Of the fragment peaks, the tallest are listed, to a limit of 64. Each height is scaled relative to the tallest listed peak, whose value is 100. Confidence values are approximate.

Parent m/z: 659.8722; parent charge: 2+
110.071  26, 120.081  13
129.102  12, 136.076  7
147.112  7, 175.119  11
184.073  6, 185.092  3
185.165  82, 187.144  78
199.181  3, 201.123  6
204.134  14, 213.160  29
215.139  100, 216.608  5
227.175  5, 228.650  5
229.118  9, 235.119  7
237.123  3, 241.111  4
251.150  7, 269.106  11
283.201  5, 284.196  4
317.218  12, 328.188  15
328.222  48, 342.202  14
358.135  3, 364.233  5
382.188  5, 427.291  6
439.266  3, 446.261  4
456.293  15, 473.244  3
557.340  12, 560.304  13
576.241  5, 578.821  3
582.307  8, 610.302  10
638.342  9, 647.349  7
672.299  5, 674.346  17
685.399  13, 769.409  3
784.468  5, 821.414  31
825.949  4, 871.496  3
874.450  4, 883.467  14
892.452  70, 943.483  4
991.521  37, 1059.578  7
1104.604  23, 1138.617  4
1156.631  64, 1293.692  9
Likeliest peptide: TLLVAFNGGEIGK (very high, 99%)
Molecular formula: C60H99N15O18; Share of listed intensity explained: 62%; Bonds covered: 10 of 12; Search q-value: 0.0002; Taxon: Phaffia rhodozyma; Order not shown by the fragments: T1-L2
Ions assigned:
110.071  26 unassigned, 120.081  13 Imm-F
129.102  12 y1-H2O, 136.076  7 unassigned
147.112  7 y1, 175.119  11 unassigned
184.073  6 unassigned, 185.092  3 unassigned
185.165  82 int. LV-CO, 187.144  78 a2
199.181  3 int. LL-CO, 201.123  6 unassigned
204.134  14 y2, 213.160  29 int. LV
215.139  100 b2, 216.608  5 unassigned
227.175  5 int. LL, 228.650  5 unassigned
229.118  9 unassigned, 235.119  7 unassigned
237.123  3 unassigned, 241.111  4 unassigned
251.150  7 unassigned, 269.106  11 unassigned
283.201  5 unassigned, 284.196  4 int. LVA
317.218  12 y3, 328.188  15 unassigned
328.222  48 b3, 342.202  14 unassigned
358.135  3 int. NGGE, 364.233  5 unassigned
382.188  5 unassigned, 427.291  6 b4
439.266  3 unassigned, 446.261  4 y4
456.293  15 unassigned, 473.244  3 unassigned
557.340  12 unassigned, 560.304  13 y6
576.241  5 unassigned, 578.821  3 unassigned
582.307  8 unassigned, 610.302  10 unassigned
638.342  9 unassigned, 647.349  7 unassigned
672.299  5 unassigned, 674.346  17 y7
685.399  13 unassigned, 769.409  3 unassigned
784.468  5 unassigned, 821.414  31 y8
825.949  4 unassigned, 871.496  3 unassigned
874.450  4 unassigned, 883.467  14 unassigned
892.452  70 y9, 943.483  4 unassigned
991.521  37 y10, 1059.578  7 unassigned
1104.604  23 y11, 1138.617  4 unassigned
1156.631  64 unassigned, 1293.692  9 unassigned

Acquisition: organism=Phaffia rhodozyma. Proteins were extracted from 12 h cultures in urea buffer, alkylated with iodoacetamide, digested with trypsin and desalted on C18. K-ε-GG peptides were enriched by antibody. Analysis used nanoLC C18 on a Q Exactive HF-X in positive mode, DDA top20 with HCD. The enzyme used for digestion was trypsin. MS instrument: Q Exactive HF-X | fragmentation: HCD.